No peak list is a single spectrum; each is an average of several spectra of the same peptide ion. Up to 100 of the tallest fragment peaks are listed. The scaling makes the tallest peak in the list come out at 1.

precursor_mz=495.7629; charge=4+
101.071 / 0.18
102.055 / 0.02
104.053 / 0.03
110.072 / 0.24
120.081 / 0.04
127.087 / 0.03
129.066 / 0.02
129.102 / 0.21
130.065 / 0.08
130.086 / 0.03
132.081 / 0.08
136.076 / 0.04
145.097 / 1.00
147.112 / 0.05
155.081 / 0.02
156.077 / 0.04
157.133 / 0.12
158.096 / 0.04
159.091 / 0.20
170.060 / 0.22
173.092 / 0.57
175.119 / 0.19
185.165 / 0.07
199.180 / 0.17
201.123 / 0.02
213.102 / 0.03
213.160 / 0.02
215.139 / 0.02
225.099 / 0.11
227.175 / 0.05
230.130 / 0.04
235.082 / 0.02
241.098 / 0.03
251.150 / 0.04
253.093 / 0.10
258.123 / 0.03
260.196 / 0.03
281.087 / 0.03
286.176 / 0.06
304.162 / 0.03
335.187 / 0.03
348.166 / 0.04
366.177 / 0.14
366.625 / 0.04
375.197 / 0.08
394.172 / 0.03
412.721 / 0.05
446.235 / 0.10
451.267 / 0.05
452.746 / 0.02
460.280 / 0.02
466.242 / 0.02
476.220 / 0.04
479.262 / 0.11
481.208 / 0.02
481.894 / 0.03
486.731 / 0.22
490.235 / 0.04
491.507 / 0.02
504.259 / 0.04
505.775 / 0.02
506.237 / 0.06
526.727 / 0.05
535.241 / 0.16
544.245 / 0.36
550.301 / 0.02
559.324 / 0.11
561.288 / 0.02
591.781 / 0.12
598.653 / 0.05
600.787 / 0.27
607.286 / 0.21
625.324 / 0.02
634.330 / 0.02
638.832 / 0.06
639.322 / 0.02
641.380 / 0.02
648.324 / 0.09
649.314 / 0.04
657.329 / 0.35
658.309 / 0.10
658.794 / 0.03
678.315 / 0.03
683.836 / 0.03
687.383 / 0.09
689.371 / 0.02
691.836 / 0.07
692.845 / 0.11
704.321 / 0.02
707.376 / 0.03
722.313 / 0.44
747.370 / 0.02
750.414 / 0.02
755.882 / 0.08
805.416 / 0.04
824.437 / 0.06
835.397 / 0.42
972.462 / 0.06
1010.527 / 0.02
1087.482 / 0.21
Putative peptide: WALVKDEQSVHQIAAER (confidence 0.99)
Modified residues: none | Elemental formula: C87H138N26O27 | Theoretical neutral mass: 1979.0225 Da | Explained intensity: 20% | Stretches of unproven order: E7-Q8, S9-V10
Labelled peaks: 101.071 is Q immonium; 102.055 is E immonium; 110.072 is H immonium; 158.096 is y1-NH3; 159.091 is W immonium; 175.119 is y1; 230.130 is a2; 258.123 is b2; 304.162 is y2; 335.187 is y6-H2O(2+); 375.197 is y3; 412.721 is y7(2+); 446.235 is y4; 491.507 is precursor-NH3(4+); 504.259 is y13(3+); 505.775 is y9(2+); 559.324 is y5; 561.288 is y10-NH3(2+); 598.653 is y16(3+); 625.324 is y11-H2O(2+); 634.330 is y11(2+); 687.383 is y6; 691.836 is y12(2+); 747.370 is y13-NH3(2+); 755.882 is y13(2+); 805.416 is y14(2+); 824.437 is y7; 1010.527 is y9

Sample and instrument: Origin (species): Escherichia coli. Tandem mass spectra were obtained by HCD.